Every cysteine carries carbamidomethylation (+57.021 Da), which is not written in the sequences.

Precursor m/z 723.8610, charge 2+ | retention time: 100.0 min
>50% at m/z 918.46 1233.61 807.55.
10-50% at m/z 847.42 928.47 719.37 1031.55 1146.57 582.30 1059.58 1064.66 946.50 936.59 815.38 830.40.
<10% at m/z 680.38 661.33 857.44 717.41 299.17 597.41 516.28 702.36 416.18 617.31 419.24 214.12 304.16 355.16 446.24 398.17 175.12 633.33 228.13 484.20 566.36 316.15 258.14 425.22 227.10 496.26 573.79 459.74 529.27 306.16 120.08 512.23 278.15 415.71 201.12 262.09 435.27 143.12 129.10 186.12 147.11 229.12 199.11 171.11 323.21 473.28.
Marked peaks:
mz,ion
175.12,y1 +R
306.16,y2 +M
419.24,y3 +L
582.30,y4 +Y
719.37,y5 +H
847.42,y6 +Q
918.46,y7 +A
459.74,y7^2
1031.55,y8 +L
516.28,y8^2
1146.57,y9 +D
573.79,y9^2
1233.61,y10 +S
617.31,y10^2
214.12,b2 +(+43.01)-GI
416.18,b4 +SD
529.27,b5 +L
830.40,y6-17
415.71,y6-17^2
398.17,b4-18
186.12,a2
201.12,internal IS
229.12,internal DL
316.15,internal ISD
Rank 1: (+43.01)-GISDLAQHYLMR - low, 50%

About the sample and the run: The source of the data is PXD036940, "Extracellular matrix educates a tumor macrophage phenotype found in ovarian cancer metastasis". The biological source of the sample is Homo sapiens. The proteins were cleaved with trypsin. Which instrument? Q Exactive.